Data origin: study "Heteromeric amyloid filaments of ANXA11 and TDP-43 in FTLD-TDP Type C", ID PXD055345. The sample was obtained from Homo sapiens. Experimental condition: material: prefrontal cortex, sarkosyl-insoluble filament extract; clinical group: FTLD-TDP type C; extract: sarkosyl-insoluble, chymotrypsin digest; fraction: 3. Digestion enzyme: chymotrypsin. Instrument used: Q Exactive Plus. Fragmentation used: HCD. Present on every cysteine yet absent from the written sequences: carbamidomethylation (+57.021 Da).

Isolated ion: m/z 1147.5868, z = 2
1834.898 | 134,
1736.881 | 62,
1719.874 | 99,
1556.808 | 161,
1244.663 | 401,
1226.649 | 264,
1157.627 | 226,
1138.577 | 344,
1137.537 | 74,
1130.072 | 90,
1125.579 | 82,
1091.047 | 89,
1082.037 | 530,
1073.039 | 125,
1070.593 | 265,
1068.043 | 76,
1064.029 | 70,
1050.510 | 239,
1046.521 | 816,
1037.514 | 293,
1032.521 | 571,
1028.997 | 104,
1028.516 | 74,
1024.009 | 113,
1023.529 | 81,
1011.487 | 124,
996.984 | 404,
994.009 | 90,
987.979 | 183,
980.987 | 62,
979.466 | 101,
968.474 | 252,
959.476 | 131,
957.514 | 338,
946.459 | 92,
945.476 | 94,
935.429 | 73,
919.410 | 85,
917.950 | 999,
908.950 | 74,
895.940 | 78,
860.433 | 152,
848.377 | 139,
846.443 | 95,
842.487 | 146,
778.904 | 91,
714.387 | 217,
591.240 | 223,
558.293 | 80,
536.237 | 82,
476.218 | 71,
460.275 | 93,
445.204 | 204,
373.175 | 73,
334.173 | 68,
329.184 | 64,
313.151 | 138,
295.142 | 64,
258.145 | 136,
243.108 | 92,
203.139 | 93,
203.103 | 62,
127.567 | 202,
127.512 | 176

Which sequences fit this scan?
TTNQIRKDLSSPSQYDTGVAL (99%)

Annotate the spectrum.
b2 = 203.103, y2 = 203.139, internal-NQ = 243.108, internal-TGV = 258.145, internal-PSQ-H2O = 295.142, internal-PSQ = 313.151, internal-TGVA = 329.184, internal-DTGV = 373.175, b4 = 445.204, y5 = 460.275, b5 = 558.293, internal-PSQYD = 591.240, b6 = 714.387, b14^2+ = 778.904, b7 = 842.487, b15^2+ = 860.433, b16-H2O^2+ = 908.950, b16^2+ = 917.950, b8 = 957.514, b17-H2O^2+ = 959.476, b17^2+ = 968.474, b18-H2O^2+ = 987.979, b18^2+ = 996.984, b19-H2O^2+ = 1037.514, b19^2+ = 1046.521, y10 = 1050.510, b9 = 1070.593, b20-H2O^2+ = 1073.039, b20^2+ = 1082.037, y11 = 1137.537, p-H2O^2+ = 1138.577, b10 = 1157.627, b11-H2O = 1226.649, b11 = 1244.663, b14 = 1556.808, b15 = 1719.874, y16 = 1736.881, b16 = 1834.898

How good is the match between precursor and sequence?
The m/z should be 1147.5848 in theory, so the error is +1.8 ppm.

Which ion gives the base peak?
What appears at m/z 917.950 is b16^2+, namely the first 16 residues (TTNQIRKDLSSPSQYD), charge 2+.

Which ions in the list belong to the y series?
y2, y5, y10, y11 and y16.